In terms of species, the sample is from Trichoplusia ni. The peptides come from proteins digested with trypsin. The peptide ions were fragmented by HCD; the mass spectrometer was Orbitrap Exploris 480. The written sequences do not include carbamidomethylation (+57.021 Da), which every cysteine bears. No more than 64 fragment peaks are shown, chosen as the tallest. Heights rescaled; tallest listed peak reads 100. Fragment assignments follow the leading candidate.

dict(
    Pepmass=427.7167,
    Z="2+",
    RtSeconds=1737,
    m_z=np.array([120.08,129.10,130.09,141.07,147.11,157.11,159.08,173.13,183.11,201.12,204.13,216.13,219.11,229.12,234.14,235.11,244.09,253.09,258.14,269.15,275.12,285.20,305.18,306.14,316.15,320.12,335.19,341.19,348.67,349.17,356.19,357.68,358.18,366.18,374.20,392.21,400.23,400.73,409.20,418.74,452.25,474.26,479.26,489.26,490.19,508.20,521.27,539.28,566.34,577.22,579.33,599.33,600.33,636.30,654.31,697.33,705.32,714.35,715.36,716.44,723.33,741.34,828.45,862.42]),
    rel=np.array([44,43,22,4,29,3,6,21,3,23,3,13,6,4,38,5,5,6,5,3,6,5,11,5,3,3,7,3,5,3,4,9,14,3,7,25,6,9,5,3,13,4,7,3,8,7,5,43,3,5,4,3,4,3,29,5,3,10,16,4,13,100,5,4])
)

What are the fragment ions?
147.11 y1 | 234.14 y2 | 335.19 y3 | 392.21 y4 | 539.28 y5 | 654.31 y6 | 741.34 y7 | 201.12 b2 | 316.15 b3 | 129.10 y1-H2O | 130.09 y1-NH3 | 216.13 y2-H2O | 374.20 y4-H2O | 521.27 y5-H2O | 636.30 y6-H2O | 723.33 y7-H2O | 183.11 b2-H2O | 173.13 a2 | 141.07 int(GT-H2O) | 159.08 int(GT) | 306.14 int(FGT) | 320.12 int(DFG) | 120.08 imm F

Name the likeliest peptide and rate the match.
1. ISDFGTSK	very high, 99%

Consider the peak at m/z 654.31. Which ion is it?
The ion at m/z 654.31 is y6, corresponding to the last 6 residues (DFGTSK), charge 1+.

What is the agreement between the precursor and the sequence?
The m/z calculates to 427.7164, so the error is +0.8 ppm.